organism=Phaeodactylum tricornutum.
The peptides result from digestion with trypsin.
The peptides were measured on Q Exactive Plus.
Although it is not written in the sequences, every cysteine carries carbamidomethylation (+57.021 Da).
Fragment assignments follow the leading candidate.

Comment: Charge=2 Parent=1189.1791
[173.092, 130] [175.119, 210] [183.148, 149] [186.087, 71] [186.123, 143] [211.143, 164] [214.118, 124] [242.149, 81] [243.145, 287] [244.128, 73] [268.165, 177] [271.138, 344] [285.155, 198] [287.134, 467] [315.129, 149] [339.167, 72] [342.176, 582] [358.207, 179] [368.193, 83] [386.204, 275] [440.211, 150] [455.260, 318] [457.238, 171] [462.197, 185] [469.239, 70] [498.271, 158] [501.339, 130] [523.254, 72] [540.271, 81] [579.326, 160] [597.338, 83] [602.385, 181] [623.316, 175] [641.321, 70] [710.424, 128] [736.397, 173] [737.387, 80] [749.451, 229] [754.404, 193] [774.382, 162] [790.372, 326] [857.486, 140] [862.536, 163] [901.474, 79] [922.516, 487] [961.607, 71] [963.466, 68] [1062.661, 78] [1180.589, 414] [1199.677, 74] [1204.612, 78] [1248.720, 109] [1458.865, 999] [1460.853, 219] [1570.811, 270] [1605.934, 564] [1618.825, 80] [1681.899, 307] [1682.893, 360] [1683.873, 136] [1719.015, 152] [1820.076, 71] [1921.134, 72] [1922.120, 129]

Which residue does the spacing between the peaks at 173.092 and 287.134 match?
The spacing of 114.042 matches asparagine (N), whose residue mass is 114.043.

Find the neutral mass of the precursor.
Taking the proton mass 1.00728 off the m/z and then multiplying by 2 gives 2376.344 Da.

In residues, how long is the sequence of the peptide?
Residue count: 22.

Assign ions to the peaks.
501.34 y5+; 602.39 y6+ +T; 749.45 y7+ +F; 862.54 y8+ +L; 961.61 y9+ +V; 1062.66 y10+ +T; 1248.72 y11+ +W; 1458.87 y13+ +PL; 1605.93 y14+ +F; 1719.02 y15+ +L; 1820.08 y16+ +T; 1921.13 y17+ +T; 173.09 b2+ +TA; 287.13 b3+ +N; 386.20 b4+ +V; 457.24 b5+ +A; 368.19 b4-H2O+; 440.21 b5-NH3+; 540.27 b6-H2O+; 641.32 b7-H2O+; 754.40 b8-H2O+; 901.47 b9-H2O+; 358.21 a4+; 242.15 int(GLA); 285.16 int(ANV); 498.27 int(PLWT); 597.34 int(PLWTV); 710.42 int(PLWTVL)

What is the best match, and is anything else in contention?
TANVATTLFPLWTVLFTGLALK
Confidence: 99%

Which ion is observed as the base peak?
The peak at m/z 1458.865 is assigned to y13+, which represents the last 13 residues (PLWTVLFTGLALK), charge 1+.

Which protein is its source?
Uncharacterized protein (PTTT1_LOCUS54890, A0A8J9TPM7), residues 4 to 25.